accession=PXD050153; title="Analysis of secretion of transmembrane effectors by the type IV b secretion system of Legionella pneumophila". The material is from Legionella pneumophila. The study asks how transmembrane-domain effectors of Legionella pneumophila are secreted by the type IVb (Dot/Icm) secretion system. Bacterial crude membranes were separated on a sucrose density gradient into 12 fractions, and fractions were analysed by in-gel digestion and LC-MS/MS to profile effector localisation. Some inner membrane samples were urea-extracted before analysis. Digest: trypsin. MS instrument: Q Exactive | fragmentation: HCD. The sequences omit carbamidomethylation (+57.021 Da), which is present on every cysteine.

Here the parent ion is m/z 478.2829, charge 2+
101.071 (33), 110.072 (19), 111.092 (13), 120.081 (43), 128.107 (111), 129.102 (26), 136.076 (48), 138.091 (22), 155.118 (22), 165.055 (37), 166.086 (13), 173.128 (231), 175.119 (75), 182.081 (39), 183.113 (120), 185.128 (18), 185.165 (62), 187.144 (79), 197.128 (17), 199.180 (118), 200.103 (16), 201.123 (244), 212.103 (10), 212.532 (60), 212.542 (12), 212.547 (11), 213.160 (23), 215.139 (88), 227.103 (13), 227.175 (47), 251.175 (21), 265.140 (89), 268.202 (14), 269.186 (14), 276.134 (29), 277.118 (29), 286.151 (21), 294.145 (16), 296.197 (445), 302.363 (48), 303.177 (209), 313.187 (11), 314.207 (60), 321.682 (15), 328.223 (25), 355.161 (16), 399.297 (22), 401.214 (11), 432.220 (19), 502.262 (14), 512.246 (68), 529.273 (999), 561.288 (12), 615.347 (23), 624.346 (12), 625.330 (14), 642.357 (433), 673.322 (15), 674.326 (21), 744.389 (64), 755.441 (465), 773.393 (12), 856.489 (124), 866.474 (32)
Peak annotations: y1 at 175.12 | y2 at 303.18 | y3 at 432.22 | y4 at 529.27 | y4²⁺ at 265.14 | y5 at 642.36 | y5²⁺ at 321.68 | y6 at 755.44 | y7 at 856.49 | b2 at 201.12 | b3 at 314.21 | y2-NH3 at 286.15 | y4-NH3 at 512.25 | y5-H2O at 624.35 | y5-NH3 at 625.33 | b2-H2O at 183.11 | b3-H2O at 296.20 | a2 at 173.13 | internal TI-CO at 187.14 | internal TI-H2O at 197.13 | internal IL-CO at 199.18 | internal TI at 215.14 | internal PE at 227.10 | internal IL at 227.18 | internal TIL at 328.22 | internal PEQ at 355.16 | immonium Q at 101.07
Match: VTILPEQR - 99%
Modified residues: none
Precursor mass error: +1.5 ppm
Matched intensity: 80%
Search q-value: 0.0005
Protein: Large ribosomal subunit protein bL27 (rpmA, Q5ZS69)
Residues: 80-87
Protein's organism: Legionella pneumophila
Measured neutral mass: 954.551 Da
Specificity: one end was not made by the enzyme